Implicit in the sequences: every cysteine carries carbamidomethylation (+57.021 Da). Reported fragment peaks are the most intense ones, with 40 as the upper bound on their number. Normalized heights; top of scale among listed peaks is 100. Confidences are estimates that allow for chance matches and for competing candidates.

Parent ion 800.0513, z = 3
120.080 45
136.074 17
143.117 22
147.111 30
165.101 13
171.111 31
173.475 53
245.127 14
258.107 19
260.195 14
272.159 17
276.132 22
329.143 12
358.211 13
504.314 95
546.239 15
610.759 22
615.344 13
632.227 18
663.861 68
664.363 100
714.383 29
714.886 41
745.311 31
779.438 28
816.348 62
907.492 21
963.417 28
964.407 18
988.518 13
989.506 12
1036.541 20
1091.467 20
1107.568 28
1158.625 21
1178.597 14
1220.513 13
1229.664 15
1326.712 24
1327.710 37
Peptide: DSEHYLAFQEAAEQFQPFIK, probability 99%
Modifications: none
Molecular formula: C111H156N26O34
Mass error: +1.8 ppm
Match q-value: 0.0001
Peak annotations: [(120.080, "F immonium"), (136.074, "Y immonium"), (147.111, "y1"), (245.127, "internal-PF"), (258.107, "internal-QE"), (260.195, "y2"), (276.132, "internal-FQ"), (329.143, "internal-QEA"), (358.211, "internal-PFI"), (504.314, "y4"), (546.239, "b9++"), (610.759, "b10++"), (615.344, "y5-NH3"), (632.227, "b5"), (745.311, "b6"), (779.438, "y6"), (816.348, "b7"), (907.492, "y7"), (963.417, "b8"), (1036.541, "y8"), (1091.467, "b9"), (1107.568, "y9"), (1178.597, "y10"), (1220.513, "b10")]

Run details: The sample comes from Labeo rohita. The sample: material: intestine tissue; treatment: vehicle (PBS injection); time: 48 hours post infection. The protein sample was treated with trypsin for digestion. Instrument: Orbitrap Fusion, HCD.